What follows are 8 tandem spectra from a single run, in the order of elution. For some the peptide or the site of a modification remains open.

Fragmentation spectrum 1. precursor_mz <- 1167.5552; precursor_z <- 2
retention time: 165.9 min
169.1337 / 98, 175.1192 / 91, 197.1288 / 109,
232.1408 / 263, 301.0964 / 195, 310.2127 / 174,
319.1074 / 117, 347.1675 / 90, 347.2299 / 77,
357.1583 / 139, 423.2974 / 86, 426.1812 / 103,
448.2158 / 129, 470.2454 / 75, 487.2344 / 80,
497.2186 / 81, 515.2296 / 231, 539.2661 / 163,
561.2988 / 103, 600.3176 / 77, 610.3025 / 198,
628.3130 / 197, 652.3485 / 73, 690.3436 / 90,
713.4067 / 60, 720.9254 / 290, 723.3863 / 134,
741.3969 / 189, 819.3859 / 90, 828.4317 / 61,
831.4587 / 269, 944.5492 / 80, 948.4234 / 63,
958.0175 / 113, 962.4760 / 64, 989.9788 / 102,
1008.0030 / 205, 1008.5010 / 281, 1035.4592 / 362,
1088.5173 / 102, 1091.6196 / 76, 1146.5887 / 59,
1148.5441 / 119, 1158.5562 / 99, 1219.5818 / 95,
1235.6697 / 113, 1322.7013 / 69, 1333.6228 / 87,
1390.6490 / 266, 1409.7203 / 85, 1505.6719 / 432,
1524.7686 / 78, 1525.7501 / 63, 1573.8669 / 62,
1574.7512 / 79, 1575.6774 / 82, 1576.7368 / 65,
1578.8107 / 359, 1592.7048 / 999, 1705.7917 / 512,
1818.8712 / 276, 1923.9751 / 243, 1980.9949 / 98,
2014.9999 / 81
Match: ASC(cam)PVLLSN(deam)GNAISEEELTDGR at M+1
Assignment confidence: strong
Other possibilities: none
Calculated monoisotopic mass: 2332.0853 Da; Explained intensity: 68%; Observed mass: 2333.096 Da (M+1 peak)
Peaks accounted for:
y1 +R: 175.1192
y2 +G: 232.1408
y3 +D: 347.1675
y4 +T: 448.2158
y5 +L: 561.2988
y6 +E: 690.3436
y7 +E: 819.3859
y8 +E: 948.4234
y9 +S: 1035.4592
y10 +I: 1148.5441
y11 +A: 1219.5818
y12 +N: 1333.6228
y13 +G: 1390.6490
y14 +N(deam): 1505.6719
y15 +S: 1592.7048
y16 +L: 1705.7917
y17 +L: 1818.8712
y19 +PV: 2014.9999
y19^2: 1008.0030
b3 +ASC(cam): 319.1074
b5 +PV: 515.2296
b6 +L: 628.3130
b7 +L: 741.3969
b8 +S: 828.4317
y15-17: 1575.6774
b3-18: 301.0964
b5-18: 497.2186
b7-18: 723.3863
a5: 487.2344
a6: 600.3176
a7: 713.4067
PV-28 internal: 169.1337
PV internal: 197.1288
PVL internal: 310.2127
C(cam)PV internal: 357.1583
PVLL internal: 423.2974
C(cam)PVL internal: 470.2454
y19^2 M+1: 1008.5010

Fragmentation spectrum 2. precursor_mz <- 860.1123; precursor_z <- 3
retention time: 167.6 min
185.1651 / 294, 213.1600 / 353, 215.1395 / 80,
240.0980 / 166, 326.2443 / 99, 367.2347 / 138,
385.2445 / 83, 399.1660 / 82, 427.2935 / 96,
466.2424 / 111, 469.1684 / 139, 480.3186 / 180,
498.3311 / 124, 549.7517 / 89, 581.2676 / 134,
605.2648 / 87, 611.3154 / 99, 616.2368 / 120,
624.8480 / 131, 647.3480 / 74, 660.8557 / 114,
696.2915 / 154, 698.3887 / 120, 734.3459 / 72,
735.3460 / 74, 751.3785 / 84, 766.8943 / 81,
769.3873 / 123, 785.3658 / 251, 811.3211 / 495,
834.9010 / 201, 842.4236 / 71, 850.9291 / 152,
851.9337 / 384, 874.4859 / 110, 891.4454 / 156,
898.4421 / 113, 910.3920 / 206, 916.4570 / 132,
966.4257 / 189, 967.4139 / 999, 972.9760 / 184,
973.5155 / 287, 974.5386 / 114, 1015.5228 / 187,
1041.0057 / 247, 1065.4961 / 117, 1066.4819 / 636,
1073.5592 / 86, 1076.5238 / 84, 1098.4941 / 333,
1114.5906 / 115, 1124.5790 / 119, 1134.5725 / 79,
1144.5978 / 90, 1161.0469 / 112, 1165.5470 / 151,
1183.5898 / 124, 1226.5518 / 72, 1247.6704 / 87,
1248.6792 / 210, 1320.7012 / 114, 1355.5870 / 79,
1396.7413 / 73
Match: VILTAPGKGDGVGTFVVGVN(deam)DDQYR
Assignment confidence: very strong
Other possibilities: none
Calculated monoisotopic mass: 2577.3075 Da; Explained intensity: 48%; Observed mass: 2577.315 Da
Peaks accounted for:
y3 +QYR: 466.2424
y4 +D: 581.2676
y5 +D: 696.2915
y6 +N(deam): 811.3211
y7 +V: 910.3920
y8 +G: 967.4139
y9 +V: 1066.4819
y10 +V: 1165.5470
y20^2: 1041.0057
y21^2 +A: 1076.5238
y23^2 +LT: 1183.5898
b2 +VI: 213.1600
b3 +L: 326.2443
b4 +T: 427.2935
b5 +A: 498.3311
b5-18: 480.3186
b14-18: 1248.6792
b14-18^2: 624.8480
b15-17: 1396.7413
b15-18^2: 698.3887
a2: 185.1651
LT internal: 215.1395

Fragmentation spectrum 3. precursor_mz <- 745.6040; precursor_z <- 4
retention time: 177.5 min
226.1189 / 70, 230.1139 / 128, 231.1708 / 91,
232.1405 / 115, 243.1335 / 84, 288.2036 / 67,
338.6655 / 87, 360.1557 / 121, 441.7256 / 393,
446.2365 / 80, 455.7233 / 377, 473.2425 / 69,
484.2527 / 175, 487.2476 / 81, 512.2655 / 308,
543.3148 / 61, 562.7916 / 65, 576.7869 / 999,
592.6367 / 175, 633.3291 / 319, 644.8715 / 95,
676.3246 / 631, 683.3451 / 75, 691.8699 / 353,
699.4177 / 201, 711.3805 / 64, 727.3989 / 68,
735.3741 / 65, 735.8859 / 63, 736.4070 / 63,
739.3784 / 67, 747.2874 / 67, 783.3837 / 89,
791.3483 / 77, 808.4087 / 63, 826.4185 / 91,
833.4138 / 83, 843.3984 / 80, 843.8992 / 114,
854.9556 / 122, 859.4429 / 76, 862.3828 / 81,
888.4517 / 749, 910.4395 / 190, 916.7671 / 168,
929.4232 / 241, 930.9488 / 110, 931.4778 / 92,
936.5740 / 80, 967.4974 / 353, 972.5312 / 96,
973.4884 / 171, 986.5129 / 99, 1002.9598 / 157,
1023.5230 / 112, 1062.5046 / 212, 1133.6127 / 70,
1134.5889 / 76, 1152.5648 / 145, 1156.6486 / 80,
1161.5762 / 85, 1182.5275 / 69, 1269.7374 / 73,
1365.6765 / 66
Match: TQQRPQSFFGDGC(cam)VAHVSLADPFC(cam)PR at M+2
Assignment confidence: strong
Other possibilities: none
Calculated monoisotopic mass: 2976.3759 Da; Explained intensity: 26%; Observed mass: 2978.387 Da (M+2 peak)
Peaks accounted for:
y5: 676.3246
y5^2: 338.6655
y6 +D: 791.3483
y7 +A: 862.3828
y9 +SL: 1062.5046
y10 +V: 1161.5762
y15^2: 843.3984
y17^2 +GD: 929.4232
y18^2 +F: 1002.9598
y24^3: 916.7671
b2 +TQ: 230.1139
b6: 739.3784
b7 +S: 826.4185
b8 +F: 973.4884
b8^2: 487.2476
b7-18: 808.4087
DPF internal: 360.1557
y15^2 M+1: 843.8992

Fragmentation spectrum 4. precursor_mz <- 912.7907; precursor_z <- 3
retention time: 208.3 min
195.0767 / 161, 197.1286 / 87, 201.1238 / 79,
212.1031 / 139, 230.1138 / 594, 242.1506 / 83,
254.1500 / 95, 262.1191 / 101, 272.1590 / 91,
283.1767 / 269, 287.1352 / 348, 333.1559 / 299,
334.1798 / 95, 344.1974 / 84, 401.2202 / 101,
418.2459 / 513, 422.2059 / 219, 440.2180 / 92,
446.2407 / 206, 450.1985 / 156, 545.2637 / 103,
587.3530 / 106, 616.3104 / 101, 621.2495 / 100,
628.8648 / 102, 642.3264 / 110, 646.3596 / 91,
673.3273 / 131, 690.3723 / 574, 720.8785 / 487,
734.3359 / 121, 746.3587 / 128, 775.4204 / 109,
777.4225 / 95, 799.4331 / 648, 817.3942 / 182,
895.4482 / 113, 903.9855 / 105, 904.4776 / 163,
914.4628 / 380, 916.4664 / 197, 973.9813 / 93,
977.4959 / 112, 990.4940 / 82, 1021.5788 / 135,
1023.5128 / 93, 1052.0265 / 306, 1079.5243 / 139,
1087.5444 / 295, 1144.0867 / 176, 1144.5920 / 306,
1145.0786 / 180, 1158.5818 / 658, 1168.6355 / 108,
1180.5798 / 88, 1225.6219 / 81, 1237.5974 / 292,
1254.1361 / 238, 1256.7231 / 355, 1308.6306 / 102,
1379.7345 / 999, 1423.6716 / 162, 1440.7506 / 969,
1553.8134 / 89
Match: TQGYLAGVDDYIPK(cam)PFDPDELVAR
Assignment confidence: moderate
Other possibilities: none
Observed mass: 2735.350 Da
Peaks accounted for:
y5: 587.3530
y7 +PD: 799.4331
y8 +D: 914.4628
y10 +PF: 1158.5818
y12 +PK(cam): 1440.7506
y12^2: 720.8785
y13^2 +I: 777.4225
y15^2 +DY: 916.4664
y16^2 +D: 973.9813
y17^2 +V: 1023.5128
y18^2 +G: 1052.0265
y19^2 +A: 1087.5444
y20^2 +L: 1144.0867
y21^2 +Y: 1225.6219
y22^2 +G: 1254.1361
b2 +TQ: 230.1138
b3 +G: 287.1352
b4 +Y: 450.1985
b2-18: 212.1031
b6-18: 616.3104
b7-18: 673.3273
b22-17^2: 1237.5974
a4: 422.2059
LAG internal: 242.1506
PK(cam) internal: 283.1767
GYL internal: 334.1798
PK(cam)PFD internal: 642.3264
y20^2 M+1: 1144.5920

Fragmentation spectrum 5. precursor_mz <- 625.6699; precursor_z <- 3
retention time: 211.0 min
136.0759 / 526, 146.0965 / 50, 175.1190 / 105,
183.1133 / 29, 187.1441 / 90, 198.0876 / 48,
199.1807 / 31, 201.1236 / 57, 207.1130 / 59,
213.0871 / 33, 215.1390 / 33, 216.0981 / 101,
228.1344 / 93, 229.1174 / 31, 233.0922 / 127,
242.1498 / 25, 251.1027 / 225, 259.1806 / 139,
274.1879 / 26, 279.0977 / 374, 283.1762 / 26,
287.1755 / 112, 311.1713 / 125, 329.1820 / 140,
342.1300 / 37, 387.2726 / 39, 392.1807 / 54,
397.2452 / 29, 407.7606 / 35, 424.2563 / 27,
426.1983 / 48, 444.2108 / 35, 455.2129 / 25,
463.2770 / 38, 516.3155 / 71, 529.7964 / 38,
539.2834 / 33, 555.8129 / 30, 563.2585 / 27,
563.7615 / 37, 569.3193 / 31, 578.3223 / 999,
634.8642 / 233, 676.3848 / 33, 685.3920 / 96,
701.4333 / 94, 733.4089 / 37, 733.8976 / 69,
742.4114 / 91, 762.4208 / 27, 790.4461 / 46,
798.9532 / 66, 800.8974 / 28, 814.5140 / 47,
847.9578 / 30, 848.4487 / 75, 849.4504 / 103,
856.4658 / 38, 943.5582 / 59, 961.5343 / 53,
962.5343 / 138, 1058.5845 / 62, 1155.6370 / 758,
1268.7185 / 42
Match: YDLNTLPDELK(cam)ELVR
Assignment confidence: moderate
Other possibilities: none
Observed mass: 1873.988 Da
Peaks accounted for:
y1 +R: 175.1190
y2 +V: 274.1879
y3 +L: 387.2726
y4 +E: 516.3155
y5 +K(cam): 701.4333
y6 +L: 814.5140
y6^2: 407.7606
y7 +E: 943.5582
y8 +D: 1058.5845
y8^2: 529.7964
y9 +P: 1155.6370
y9^2: 578.3223
y10 +L: 1268.7185
y10^2: 634.8642
y11^2 +T: 685.3920
y12^2 +N: 742.4114
y13^2 +L: 798.9532
y14^2 +D: 856.4658
b2 +YD: 279.0977
b3 +L: 392.1807
y7-18^2: 463.2770
y9-18^2: 569.3193
y11-18^2: 676.3848
y12-18^2: 733.4089
y12-17^2: 733.8976
y13-17^2: 790.4461
y14-17^2: 847.9578
a2: 251.1027
TL-28 internal: 187.1441
NT-18 internal: 198.0876
DL-28 internal: 201.1236
PD internal: 213.0871
TL internal: 215.1390
NT internal: 216.0981
LN internal: 228.1344
DL internal: 229.1174
LNT-18 internal: 311.1713
LNT internal: 329.1820
PDE internal: 342.1300
DLNT internal: 444.2108
LPDE internal: 455.2129
immonium Y: 136.0759

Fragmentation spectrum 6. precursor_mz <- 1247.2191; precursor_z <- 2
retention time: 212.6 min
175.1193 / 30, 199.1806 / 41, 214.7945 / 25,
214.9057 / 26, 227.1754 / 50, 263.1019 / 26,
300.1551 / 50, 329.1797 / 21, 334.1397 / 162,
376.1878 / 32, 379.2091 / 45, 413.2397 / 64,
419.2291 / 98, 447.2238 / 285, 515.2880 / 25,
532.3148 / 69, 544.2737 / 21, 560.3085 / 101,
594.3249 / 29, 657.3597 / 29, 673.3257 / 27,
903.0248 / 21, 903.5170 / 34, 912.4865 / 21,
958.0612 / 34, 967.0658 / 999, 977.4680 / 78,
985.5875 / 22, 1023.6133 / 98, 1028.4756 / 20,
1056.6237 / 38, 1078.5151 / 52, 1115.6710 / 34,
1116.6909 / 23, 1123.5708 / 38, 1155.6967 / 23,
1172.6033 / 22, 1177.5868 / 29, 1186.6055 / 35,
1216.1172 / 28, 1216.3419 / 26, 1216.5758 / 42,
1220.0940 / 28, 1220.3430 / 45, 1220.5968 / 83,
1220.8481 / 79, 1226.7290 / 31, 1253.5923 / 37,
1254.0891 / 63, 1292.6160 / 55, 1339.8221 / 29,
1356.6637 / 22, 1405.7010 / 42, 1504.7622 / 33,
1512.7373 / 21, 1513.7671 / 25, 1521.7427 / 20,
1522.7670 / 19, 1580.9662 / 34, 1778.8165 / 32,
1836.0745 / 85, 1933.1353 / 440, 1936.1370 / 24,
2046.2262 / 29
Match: FDAILPPGTGAILAVAASRPTVVAGK at M+1
Assignment confidence: strong
Other possibilities: none
Calculated monoisotopic mass: 2491.4162 Da; Explained intensity: 68%; Observed mass: 2492.424 Da (M+1 peak)
Peaks accounted for:
y10: 985.5875
y11 +A: 1056.6237
y12 +V: 1155.6967
y13 +A: 1226.7290
y14 +L: 1339.8221
y17 +GAI: 1580.9662
y20 +PGT: 1836.0745
y21 +P: 1933.1353
y21^2: 967.0658
y22 +L: 2046.2262
y22^2: 1023.6133
y24^2 +AI: 1115.6710
b2 +FD: 263.1019
b3 +A: 334.1397
b4 +I: 447.2238
b5 +L: 560.3085
b6 +P: 657.3597
b9 +PGT: 912.4865
y21-18^2: 958.0612
a4: 419.2291
a5: 532.3148
IL-28 internal: 199.1806
IL internal: 227.1754
DAI internal: 300.1551
DAIL internal: 413.2397

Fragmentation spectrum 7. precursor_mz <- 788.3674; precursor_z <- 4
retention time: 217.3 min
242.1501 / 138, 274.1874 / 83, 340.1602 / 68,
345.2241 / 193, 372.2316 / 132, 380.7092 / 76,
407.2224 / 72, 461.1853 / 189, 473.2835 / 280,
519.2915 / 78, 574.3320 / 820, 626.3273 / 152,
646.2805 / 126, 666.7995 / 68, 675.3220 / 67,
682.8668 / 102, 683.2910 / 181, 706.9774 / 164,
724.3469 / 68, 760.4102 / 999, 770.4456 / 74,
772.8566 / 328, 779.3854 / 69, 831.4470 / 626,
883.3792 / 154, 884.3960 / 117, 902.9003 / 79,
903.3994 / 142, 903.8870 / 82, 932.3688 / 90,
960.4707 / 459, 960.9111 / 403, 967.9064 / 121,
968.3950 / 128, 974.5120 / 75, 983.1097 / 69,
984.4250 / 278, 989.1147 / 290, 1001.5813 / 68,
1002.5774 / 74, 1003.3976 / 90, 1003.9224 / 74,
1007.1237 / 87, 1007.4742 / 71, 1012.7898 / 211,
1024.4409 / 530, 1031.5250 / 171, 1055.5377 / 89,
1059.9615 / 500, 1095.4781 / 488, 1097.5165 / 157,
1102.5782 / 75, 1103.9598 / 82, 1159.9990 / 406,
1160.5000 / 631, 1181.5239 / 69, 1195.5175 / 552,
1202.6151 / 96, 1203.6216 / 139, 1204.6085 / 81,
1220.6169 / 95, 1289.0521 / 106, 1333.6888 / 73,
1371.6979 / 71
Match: IAEEDGRQDDADRWFDQAAEAWTQAVR at M+1
Assignment confidence: strong
Other possibilities: none
Calculated monoisotopic mass: 3148.4235 Da; Explained intensity: 59%; Observed mass: 3149.440 Da (M+1 peak)
Peaks accounted for:
y2 +VR: 274.1874
y3 +A: 345.2241
y4 +Q: 473.2835
y5 +T: 574.3320
y6 +W: 760.4102
y6^2: 380.7092
y7 +A: 831.4470
y9 +AE: 1031.5250
y25^3: 989.1147
y26^3 +A: 1012.7898
b15^2: 902.9003
b17^2 +DQ: 1024.4409
b17^3: 683.2910
b18^2 +A: 1059.9615
b18^3: 706.9774
b19^2 +A: 1095.4781
b20^2 +E: 1159.9990
b21^2 +A: 1195.5175
y7-18^2: 407.2224
y20-17^2: 1181.5239
b15^2 M+1: 903.3994
b20^2 M+1: 1160.5000

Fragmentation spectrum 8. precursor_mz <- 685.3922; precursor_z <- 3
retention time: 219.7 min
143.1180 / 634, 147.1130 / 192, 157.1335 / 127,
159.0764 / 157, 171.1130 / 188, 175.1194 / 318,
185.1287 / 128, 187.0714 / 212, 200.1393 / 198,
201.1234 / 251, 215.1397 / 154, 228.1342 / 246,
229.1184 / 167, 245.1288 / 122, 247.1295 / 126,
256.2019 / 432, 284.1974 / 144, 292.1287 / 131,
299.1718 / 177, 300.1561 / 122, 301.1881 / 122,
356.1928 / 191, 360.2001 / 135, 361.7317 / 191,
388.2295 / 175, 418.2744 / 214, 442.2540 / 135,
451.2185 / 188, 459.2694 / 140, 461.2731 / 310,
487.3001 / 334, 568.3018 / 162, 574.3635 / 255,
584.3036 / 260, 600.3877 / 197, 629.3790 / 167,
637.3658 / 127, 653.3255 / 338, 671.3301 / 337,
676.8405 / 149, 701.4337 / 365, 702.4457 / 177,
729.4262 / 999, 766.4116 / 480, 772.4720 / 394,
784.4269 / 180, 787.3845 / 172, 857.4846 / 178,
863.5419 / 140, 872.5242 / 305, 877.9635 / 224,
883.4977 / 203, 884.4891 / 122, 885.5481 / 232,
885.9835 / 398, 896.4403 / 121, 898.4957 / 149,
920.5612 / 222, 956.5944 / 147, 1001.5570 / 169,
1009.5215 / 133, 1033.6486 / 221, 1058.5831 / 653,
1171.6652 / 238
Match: (cam)-VAAGLDSLVLGEGQILSQVK
Assignment confidence: moderate
Other possibilities: none
Observed mass: 2053.155 Da
Peaks accounted for:
y1 +K: 147.1130
y4 +SQV: 461.2731
y5 +L: 574.3635
y8 +GQI: 872.5242
y9 +E: 1001.5570
y10 +G: 1058.5831
y11 +L: 1171.6652
b2 +(cam)-VA: 228.1342
b3 +A: 299.1718
b4 +G: 356.1928
b6 +LD: 584.3036
b7 +S: 671.3301
b8 +L: 784.4269
b9 +V: 883.4977
b7-18: 653.3255
b8-18: 766.4116
a2: 200.1393
LGE internal: 300.1561

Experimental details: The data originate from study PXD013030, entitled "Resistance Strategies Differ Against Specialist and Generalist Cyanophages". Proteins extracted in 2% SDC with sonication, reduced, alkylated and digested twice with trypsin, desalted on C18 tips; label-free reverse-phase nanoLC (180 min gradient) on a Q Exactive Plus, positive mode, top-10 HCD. Recorded for this sample: organism: Synechococcus; treatment: cyanophage infection. The protease used was trypsin. Note that fragmentation was by HCD.